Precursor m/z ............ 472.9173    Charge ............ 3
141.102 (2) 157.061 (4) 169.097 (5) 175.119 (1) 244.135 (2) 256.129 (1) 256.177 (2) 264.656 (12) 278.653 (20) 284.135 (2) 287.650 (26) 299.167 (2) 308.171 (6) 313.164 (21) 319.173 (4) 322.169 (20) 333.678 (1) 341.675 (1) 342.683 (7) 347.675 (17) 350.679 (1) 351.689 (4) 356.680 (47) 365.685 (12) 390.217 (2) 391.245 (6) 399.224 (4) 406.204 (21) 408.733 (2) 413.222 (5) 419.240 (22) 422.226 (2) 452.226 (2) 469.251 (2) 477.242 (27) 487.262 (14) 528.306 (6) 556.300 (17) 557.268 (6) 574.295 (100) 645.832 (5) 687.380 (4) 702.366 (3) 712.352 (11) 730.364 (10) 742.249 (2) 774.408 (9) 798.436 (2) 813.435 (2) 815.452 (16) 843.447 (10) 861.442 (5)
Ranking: {"RVYHSSLPASGRS": "99%"}
Modifications: none; Calculated mass: 1415.7270 Da; Precursor mass error: +2.2 ppm; Explained intensity: 82%; Bond coverage: 9 of 12; Taxon: Mus musculus; Neutral mass: 1415.730 Da
Fragment matches: {"574.295": "y6", "356.680": "b6-H2O 2+", "477.242": "y5", "287.650": "y6 2+", "419.240": "b3", "313.164": "b5-H2O 2+", "406.204": "y4", "278.653": "b4 2+", "322.169": "b5 2+", "556.300": "b4", "815.452": "a7", "365.685": "b6 2+", "712.352": "b6-H2O", "730.364": "b6", "843.447": "b7", "774.408": "y8", "557.268": "y6-NH3", "391.245": "a3", "528.306": "a4", "169.097": "PA internal", "861.442": "y9", "413.222": "b7-H2O 2+", "687.380": "y7", "319.173": "y3", "702.366": "a6", "141.102": "PA-CO internal", "469.251": "PASGR internal", "422.226": "b7 2+", "256.177": "b2", "256.129": "PAS internal"}

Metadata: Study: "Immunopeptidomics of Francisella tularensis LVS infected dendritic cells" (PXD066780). Which protease was used? None; the peptides were measured undigested. Measured on Q Exactive.